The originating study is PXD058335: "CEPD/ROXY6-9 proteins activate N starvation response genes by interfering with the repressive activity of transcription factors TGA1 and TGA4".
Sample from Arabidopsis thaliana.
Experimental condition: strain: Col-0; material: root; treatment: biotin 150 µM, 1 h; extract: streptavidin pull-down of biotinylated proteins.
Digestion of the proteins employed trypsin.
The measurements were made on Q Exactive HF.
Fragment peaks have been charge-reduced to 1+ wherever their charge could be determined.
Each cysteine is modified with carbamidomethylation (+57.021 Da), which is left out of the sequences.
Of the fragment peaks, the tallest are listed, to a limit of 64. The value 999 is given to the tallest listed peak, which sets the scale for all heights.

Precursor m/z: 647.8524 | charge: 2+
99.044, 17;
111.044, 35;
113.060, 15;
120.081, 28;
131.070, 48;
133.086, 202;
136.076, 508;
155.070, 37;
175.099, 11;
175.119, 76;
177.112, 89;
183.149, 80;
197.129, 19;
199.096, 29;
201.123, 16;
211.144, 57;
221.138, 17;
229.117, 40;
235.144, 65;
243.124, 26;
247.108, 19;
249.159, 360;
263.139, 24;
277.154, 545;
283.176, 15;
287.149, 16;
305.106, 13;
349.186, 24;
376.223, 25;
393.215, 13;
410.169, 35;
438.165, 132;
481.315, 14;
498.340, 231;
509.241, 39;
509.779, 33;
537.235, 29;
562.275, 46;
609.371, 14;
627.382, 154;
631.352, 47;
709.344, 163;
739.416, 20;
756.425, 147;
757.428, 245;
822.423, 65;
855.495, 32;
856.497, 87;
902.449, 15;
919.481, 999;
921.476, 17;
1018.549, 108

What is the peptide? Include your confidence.
YLVPLFNLCR
Confidence in the match: 99%

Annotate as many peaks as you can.
y7 = 919.481 | b2 = 277.154 | Y immonium = 136.076 | a2 = 249.159 | y5 = 709.344 | y8 = 1018.549 | internal PL-CO = 183.149 | y1 = 175.119 | y6 = 822.423 | internal PL = 211.144 | y4 = 562.275 | y8++ = 509.779 | F immonium = 120.081 | b3 = 376.223 | internal VP = 197.129 | y7-NH3 = 902.449

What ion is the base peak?
The ion at m/z 919.481 is y7, corresponding to the last 7 residues (PLFNLCR), charge 1+.

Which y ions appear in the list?
y1, y4, y5, y6, y7 and y8.